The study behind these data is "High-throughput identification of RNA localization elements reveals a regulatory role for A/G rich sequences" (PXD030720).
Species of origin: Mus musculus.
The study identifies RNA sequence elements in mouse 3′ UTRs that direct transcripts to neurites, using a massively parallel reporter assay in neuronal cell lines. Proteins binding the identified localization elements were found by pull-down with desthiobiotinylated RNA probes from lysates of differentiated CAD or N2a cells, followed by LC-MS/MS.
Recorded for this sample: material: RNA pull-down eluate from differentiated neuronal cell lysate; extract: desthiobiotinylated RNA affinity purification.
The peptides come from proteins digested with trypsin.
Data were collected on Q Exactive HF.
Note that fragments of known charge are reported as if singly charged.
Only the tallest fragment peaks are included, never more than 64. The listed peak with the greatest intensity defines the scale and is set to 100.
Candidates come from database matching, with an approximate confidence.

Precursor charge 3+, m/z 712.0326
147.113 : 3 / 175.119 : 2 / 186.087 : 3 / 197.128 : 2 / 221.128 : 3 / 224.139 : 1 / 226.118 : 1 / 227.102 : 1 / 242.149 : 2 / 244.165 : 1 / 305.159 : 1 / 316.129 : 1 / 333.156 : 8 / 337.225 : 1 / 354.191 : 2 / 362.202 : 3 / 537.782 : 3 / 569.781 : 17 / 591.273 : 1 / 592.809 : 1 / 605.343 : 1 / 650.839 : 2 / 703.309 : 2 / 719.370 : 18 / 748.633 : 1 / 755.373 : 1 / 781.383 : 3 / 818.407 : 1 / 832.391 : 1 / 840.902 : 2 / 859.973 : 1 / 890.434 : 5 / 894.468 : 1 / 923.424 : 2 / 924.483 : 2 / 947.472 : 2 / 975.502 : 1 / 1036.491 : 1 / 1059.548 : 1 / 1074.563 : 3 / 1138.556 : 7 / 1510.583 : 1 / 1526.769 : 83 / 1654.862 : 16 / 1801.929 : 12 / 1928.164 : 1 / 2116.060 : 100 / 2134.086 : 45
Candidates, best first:
#1 QGFFKPEYGRPSVSAPNPR [90%]
#2 QLIVGVNKMDSTEPPYSQK [5%]
PTMs: none
Monoisotopic mass: 2133.0756 Da
Mass error: +0.2 ppm
Share of listed intensity explained: 47%
Bond coverage: 7 of 18
Species: Mus musculus
Neutral mass: 2133.076 Da
Order taken from the database: Q1-G2, P6-E7, Y8-R10, P11-P18
Peaks accounted for, assuming the first: 175.119 -> y1; 924.483 -> y9; 650.839 -> y12 2+; 1526.769 -> y14; 1654.862 -> y15; 1801.929 -> y16; 186.087 -> b2; 333.156 -> b3; 755.373 -> y14-NH3 2+; 316.129 -> b3-NH3; 1036.491 -> b9-H2O; 305.159 -> a3; 2134.086 -> prec